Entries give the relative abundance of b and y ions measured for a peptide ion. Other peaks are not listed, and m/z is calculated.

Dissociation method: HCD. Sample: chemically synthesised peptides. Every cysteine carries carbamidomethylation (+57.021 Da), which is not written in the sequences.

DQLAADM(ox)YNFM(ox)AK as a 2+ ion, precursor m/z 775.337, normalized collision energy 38
	147.113 : 0.03 = y1
	218.150 : 0.05 = y2
	244.093 : 1.00 = b2
	357.177 : 0.21 = b3
	365.185 : 0.10 = y3
	428.214 : 0.03 = b4
	512.254 : 0.07 = y4
	626.297 : 0.06 = y5
	789.360 : 0.05 = y6
	936.395 : 0.01 = y7
	1051.422 : 0.02 = y8
	1122.459 : 0.02 = y9
	1193.497 : 0.01 = y10

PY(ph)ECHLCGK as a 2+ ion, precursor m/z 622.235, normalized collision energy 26
	147.113 : 0.10 = y1
	204.134 : 0.48 = y2
	341.090 : 0.53 = b2
	364.165 : 1.00 = y3
	384.115 : 0.11 = b5(2+)
	440.657 : 0.13 = b6(2+)
	470.132 : 0.26 = b3
	477.249 : 0.46 = y4
	520.672 : 0.68 = b7(2+)
	549.183 : 0.33 = b8(2+)
	573.709 : 0.44 = y8(2+)
	614.308 : 0.23 = y5
	630.163 : 0.19 = b4
	767.222 : 0.48 = b5
	774.339 : 0.22 = y6
	880.306 : 0.70 = b6
	903.381 : 0.58 = y7
	1040.337 : 0.34 = b7
	1097.358 : 0.10 = b8
	1146.411 : 0.24 = y8

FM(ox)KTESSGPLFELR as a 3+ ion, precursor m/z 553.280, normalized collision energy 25
	175.119 : 0.03 = y1
	282.661 : 0.03 = y4(2+)
	288.203 : 0.15 = y2
	295.111 : 0.07 = b2
	370.668 : 0.03 = b6(2+)
	387.729 : 1.00 = y6(2+)
	414.184 : 0.02 = b7(2+)
	416.240 : 0.22 = y7(2+)
	417.246 : 0.29 = y3
	442.695 : 0.10 = b8(2+)
	459.756 : 0.02 = y8(2+)
	491.221 : 0.17 = b9(2+)
	547.763 : 0.13 = b10(2+)
	564.314 : 0.88 = y4
	621.297 : 0.02 = b11(2+)
	653.296 : 0.07 = b5
	677.398 : 0.35 = y5
	682.364 : 0.19 = y12(2+)
	740.328 : 0.03 = b6
	755.882 : 0.13 = y13(2+)
	774.451 : 0.37 = y6
	827.360 : 0.07 = b7
	831.472 : 0.16 = y7
	884.382 : 0.23 = b8
	918.504 : 0.03 = y8
	1094.519 : 0.02 = b10